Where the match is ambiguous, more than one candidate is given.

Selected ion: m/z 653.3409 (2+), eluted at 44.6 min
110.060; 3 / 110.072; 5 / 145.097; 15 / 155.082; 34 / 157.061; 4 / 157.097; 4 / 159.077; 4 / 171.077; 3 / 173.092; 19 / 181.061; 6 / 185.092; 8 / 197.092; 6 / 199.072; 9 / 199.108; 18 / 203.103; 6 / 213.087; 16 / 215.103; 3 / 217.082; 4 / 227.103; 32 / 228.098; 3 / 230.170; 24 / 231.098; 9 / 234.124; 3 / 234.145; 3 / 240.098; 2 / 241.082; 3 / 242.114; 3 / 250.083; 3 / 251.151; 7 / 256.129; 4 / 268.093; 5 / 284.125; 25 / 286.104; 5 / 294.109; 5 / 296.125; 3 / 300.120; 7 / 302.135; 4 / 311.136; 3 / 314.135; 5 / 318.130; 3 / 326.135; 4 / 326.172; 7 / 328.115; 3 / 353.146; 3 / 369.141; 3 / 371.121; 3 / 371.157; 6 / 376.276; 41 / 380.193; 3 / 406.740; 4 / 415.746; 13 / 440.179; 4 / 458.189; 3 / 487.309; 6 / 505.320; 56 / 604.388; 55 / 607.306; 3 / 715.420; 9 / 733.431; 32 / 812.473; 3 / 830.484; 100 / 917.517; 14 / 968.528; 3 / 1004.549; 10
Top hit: ATESSPEVEK[TMT6plex] (prob. 99%)
Modifications: a TMT 6/10/11-plex tag on K10 | Formula: C52[13C]4H93N12[15N]O22 | Bonds covered: 8 of 9 | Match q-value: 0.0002 | Precursor neutral mass: 1304.667 Da
Ion assignments:
| m/z | ion |
|---|---|
| 376.276 | y_1 |
| 505.320 | y_2 |
| 604.388 | y_3 |
| 733.431 | y_4 |
| 830.484 | y_5 |
| 415.746 | y_5++ |
| 917.517 | y_6 |
| 1004.549 | y_7 |
| 173.092 | b_2 |
| 302.135 | b_3 |
| 487.309 | y_2-H2O |
| 715.420 | y_4-H2O |
| 812.473 | y_5-H2O |
| 406.740 | y_5-H2O++ |
| 155.082 | b_2-H2O |
| 284.125 | b_3-H2O |
| 371.157 | b_4-H2O |
| 458.189 | b_5-H2O |
| 145.097 | a_2 |
| 157.097 | int. SP-CO |
| 185.092 | int. SP |
| 199.072 | int. ES-H2O |
| 199.108 | int. PE-CO |
| 203.103 | int. TE-CO |
| 213.087 | int. TE-H2O |
| 217.082 | int. ES |
| 227.103 | int. PE |
| 231.098 | int. TE |
| 296.125 | int. SPE-H2O |
| 300.120 | int. TES-H2O |
| 314.135 | int. SPE |
| 318.130 | int. TES |
| 326.172 | int. PEV |
| 230.170 | whole tag |

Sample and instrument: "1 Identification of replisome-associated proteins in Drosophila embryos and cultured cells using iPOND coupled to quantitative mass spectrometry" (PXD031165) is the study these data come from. Taxonomy: Drosophila melanogaster. EdU pulse (about 10 min) or thymidine chase (30 min), formaldehyde fixation, click biotinylation, streptavidin capture; trypsin digestion, TMT10plex labelling, MudPIT LC-MS/MS on Exploris 480 (embryos) or Q Exactive HF (S2 cells), Proteome Discoverer search results. Sample details: extract: iPOND streptavidin pull-down of EdU-labelled nascent chromatin; multiplexed conditions: EdU pulse and thymidine chase replicates. Peptides were generated by digestion with trypsin. MS/MS fragmentation: HCD.